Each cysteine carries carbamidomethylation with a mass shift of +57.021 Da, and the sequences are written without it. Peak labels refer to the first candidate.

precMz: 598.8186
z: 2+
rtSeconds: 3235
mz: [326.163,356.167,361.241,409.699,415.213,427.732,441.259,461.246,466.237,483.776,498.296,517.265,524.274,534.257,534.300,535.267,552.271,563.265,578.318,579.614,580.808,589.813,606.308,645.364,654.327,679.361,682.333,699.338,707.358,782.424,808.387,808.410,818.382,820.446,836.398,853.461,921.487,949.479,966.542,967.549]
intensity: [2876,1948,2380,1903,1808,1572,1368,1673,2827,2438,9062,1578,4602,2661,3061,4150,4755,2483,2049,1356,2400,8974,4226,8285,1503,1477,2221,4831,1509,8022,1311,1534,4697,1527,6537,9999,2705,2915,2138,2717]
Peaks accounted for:
361.241 y3
498.296 y4
645.364 y5
782.424 y6
853.461 y7
966.542 y8
483.776 y8 2+
534.300 y9 2+
415.213 b4
552.271 b5
699.338 b6
836.398 b7
949.479 b8
326.163 b3-H2O
534.257 b5-H2O
818.382 b7-H2O
409.699 b7-H2O 2+
466.237 b8-H2O 2+
524.274 a5
921.487 a8
589.813 parent-H2O 2+
356.167 internal AHF
Candidate: ETLAHFHLTK (0.99)
Monoisotopic mass: 1195.6350 Da; Bonds covered: 8 of 9; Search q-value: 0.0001

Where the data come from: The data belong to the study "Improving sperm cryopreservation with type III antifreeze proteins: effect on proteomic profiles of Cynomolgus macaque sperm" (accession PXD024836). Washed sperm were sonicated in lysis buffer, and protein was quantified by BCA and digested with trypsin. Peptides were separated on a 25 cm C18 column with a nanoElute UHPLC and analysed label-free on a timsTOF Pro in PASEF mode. Conditions of this sample: organism: Macaca fascicularis; material: sperm. Proteolysis: trypsin. MS instrument: timsTOF Pro.